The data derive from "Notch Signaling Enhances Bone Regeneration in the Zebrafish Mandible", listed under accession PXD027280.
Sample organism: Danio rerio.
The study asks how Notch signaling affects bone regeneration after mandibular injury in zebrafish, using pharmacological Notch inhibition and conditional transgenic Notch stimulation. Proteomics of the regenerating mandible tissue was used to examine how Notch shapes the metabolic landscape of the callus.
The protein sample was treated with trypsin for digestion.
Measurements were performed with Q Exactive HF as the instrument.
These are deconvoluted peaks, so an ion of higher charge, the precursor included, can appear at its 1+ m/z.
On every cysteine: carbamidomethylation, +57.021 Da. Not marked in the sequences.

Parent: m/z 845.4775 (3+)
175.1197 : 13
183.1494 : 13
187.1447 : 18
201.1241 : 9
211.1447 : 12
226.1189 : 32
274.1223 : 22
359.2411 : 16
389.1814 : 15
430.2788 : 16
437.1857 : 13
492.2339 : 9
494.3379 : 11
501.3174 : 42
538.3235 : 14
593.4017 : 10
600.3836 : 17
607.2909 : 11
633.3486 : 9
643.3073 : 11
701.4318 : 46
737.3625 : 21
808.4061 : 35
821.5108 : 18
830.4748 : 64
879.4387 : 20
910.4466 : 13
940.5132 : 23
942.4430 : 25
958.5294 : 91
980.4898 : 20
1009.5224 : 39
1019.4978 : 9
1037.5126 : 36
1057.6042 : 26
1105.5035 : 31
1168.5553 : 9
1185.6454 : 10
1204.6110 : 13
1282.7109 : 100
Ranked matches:
- GLPLLVDLLGSSSPQVQETVAAALR (confidence 99%)
Theoretical neutral mass: 2533.4116 Da; Matched intensity: 62%; Protein: Plakophilin 1b (pkp1b, E7FBR0); Protein's organism: Danio rerio; Precursor neutral mass: 2533.411 Da; Residues whose order the peaks leave open: G1-L5, D7-L8, L9-S13, A23-L24
Fragment assignments: 175.1197 (y_1 +R) | 359.2411 (y_3 +AL) | 430.2788 (y_4 +A) | 501.3174 (y_5 +A) | 600.3836 (y_6 +V) | 701.4318 (y_7 +T) | 830.4748 (y_8 +E) | 958.5294 (y_9 +Q) | 1057.6042 (y_10 +V) | 1185.6454 (y_11 +Q) | 1282.7109 (y_12 +P) | 494.3379 (b_5) | 593.4017 (b_6 +V) | 821.5108 (b_8 +DL) | 940.5132 (y_9-H2O) | 633.3486 (y_12-NH3++) | 183.1494 (int. LP-CO) | 201.1241 (int. TV) | 211.1447 (int. LP) | 226.1189 (int. PQ) | 538.3235 (int. PLLVD)